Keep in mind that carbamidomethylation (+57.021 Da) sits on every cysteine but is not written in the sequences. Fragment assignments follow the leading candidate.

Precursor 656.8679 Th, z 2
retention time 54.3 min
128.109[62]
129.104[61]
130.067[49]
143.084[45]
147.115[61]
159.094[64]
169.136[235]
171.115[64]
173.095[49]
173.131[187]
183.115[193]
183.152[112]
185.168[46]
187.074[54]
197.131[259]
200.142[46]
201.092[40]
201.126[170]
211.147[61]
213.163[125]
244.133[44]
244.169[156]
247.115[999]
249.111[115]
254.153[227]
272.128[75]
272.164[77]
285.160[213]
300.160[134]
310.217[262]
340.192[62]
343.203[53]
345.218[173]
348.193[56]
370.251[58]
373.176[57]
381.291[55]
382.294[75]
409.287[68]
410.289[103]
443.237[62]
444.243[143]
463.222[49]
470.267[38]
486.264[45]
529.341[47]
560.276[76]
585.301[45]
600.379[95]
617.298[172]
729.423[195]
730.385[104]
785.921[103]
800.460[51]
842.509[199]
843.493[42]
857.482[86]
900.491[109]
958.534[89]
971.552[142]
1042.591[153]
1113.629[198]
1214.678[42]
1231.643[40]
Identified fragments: [(617.298, "y7"), (300.160, "b3"), (900.491, "y10"), (730.385, "y8"), (272.164, "a3"), (560.276, "y6"), (129.104, "y1-H2O"), (147.115, "y1"), (348.193, "y4"), (187.074, "b2"), (463.222, "y5"), (470.267, "b5")]
Peptide matches:
1) GEILGLLGPN(+0.98)GSGK - 90%
Mods: deamidation on N10 | Formula: C57H97N15O20 | Precursor error: +13.6 ppm | Intensity explained: 13% | Backbone bonds with an ion: 10 of 13 | Source protein: ABC transporter ATP-binding protein (yhcH, A0A1D2JW17) | Residues: 32-45 | Organism: Brochothrix thermosphacta | Measured neutral mass: 1311.721 Da | Order taken from the database: G1-E2, G11-G13

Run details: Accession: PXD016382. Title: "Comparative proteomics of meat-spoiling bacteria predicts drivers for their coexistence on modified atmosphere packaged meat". Sample details: material: bacterial cells; medium: meat simulation medium; time: exponential growth phase. Protease for the digest: trypsin. Fragmentation: HCD; instrument: Q Exactive HF-X.